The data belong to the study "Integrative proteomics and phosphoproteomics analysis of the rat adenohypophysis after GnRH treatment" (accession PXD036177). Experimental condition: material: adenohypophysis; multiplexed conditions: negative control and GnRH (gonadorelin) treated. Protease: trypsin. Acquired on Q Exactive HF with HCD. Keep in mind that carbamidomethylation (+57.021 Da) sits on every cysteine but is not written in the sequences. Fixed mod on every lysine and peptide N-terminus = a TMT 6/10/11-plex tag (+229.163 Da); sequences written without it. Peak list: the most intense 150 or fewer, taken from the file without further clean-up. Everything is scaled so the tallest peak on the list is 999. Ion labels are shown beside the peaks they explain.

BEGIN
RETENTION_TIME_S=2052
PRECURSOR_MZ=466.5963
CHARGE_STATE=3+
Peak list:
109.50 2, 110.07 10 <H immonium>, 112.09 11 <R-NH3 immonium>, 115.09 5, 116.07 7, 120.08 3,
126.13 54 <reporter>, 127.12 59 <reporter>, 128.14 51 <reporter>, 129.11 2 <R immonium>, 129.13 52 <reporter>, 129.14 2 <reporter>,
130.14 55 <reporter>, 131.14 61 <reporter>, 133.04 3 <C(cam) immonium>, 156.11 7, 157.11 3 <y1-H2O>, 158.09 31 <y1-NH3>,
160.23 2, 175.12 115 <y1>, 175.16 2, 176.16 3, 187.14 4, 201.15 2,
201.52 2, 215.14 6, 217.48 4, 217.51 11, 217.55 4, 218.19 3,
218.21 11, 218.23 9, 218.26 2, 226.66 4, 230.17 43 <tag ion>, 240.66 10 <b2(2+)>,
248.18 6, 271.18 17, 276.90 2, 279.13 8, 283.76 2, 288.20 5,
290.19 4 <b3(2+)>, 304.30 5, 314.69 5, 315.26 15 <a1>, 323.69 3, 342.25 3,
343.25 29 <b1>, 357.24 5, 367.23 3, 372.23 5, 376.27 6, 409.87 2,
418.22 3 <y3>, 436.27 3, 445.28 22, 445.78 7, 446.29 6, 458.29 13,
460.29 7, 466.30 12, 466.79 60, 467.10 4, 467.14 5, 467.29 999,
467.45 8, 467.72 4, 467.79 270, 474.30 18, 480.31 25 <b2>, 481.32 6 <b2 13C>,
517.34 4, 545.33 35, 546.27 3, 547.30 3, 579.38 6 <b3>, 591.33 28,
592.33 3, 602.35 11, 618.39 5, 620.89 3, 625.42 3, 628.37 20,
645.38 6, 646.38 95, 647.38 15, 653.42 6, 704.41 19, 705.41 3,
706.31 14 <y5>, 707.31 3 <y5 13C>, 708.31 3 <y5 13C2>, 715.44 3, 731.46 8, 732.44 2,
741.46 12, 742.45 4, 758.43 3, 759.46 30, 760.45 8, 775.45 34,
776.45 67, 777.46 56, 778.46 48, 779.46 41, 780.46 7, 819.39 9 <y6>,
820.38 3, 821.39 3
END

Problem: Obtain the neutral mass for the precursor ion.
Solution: The value is 1396.767 Da, the product of (m/z − 1.00728) and 3.

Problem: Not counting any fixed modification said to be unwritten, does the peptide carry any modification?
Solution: None.

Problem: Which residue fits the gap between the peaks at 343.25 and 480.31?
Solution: Peak-to-peak difference 137.06; matches histidine (H), residue mass 137.06.

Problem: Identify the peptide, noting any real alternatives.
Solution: LHVLCQGWR - 0.99

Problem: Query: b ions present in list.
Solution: b1, b2 and b3.

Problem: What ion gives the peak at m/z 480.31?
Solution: The m/z 480.31 peak is b2, meaning the first 2 residues (LH), charge 1+.

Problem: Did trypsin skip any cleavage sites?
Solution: No missed cleavages.